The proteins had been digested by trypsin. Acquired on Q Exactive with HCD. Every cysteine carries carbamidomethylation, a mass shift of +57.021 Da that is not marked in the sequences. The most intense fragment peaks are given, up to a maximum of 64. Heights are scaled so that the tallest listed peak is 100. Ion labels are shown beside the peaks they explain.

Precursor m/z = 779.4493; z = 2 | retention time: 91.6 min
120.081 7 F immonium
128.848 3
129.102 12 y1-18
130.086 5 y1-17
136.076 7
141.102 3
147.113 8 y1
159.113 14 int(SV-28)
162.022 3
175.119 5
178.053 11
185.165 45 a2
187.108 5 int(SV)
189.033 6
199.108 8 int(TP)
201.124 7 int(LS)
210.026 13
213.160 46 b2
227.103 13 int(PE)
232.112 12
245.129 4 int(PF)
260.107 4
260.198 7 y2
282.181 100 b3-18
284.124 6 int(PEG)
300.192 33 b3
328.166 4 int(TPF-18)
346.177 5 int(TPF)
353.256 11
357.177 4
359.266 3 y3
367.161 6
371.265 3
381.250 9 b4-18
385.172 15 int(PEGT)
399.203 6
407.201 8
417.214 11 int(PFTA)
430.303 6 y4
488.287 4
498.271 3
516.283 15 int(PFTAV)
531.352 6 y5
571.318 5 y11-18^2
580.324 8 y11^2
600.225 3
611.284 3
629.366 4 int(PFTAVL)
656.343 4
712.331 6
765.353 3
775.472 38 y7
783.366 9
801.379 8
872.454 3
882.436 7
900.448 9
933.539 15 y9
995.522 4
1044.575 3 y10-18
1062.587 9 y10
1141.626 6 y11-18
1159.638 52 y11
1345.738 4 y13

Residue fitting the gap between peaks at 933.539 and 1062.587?
A gap of 129.048 fits glutamate (E), residue mass 129.043.

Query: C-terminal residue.
Lysine, symbol K.

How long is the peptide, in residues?
A total of 15 residues.

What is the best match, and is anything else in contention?
VLSVPEGTPFTAVLK 99%